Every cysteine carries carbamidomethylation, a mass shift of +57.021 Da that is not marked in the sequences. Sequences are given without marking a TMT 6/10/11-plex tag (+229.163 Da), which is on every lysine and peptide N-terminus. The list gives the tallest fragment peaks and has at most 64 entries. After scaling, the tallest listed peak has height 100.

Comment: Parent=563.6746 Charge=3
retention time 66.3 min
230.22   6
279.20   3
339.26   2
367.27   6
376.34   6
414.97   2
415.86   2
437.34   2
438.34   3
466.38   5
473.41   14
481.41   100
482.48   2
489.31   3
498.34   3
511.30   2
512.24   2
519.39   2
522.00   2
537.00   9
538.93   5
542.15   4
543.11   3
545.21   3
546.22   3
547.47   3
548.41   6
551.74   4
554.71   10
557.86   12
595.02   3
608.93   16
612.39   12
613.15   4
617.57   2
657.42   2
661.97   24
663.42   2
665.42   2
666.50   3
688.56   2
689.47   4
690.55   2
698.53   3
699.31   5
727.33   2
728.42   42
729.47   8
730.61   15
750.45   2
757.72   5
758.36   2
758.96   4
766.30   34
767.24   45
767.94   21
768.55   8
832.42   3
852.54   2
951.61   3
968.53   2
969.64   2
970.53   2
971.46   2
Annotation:
376.34 → y1
473.41 → y2
481.41 → y4++
538.93 → y5++
612.39 → y6++
661.97 → y7++
367.27 → b1
466.38 → b2
728.42 → b4
608.93 → b6++
438.34 → a2
557.86 → parent-H2O+++
729.47 → b4 M+1
Match: HVFDMKPK - 0.99
Precursor error: -1.9 ppm; Bonds covered: 6 of 7; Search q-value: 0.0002; Source protein: GTP-binding protein 4 (GTPBP4, Q9BZE4); Protein's organism: Homo sapiens; Precursor neutral mass: 1688.002 Da; Residues whose order the peaks leave open: M5-K6

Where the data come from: The biological source of the sample is Homo sapiens. The protein sample was treated with trypsin for digestion. Setup: Orbitrap Fusion Lumos, CID. Low-resolution MS/MS; allow 0.5 m/z on fragment masses.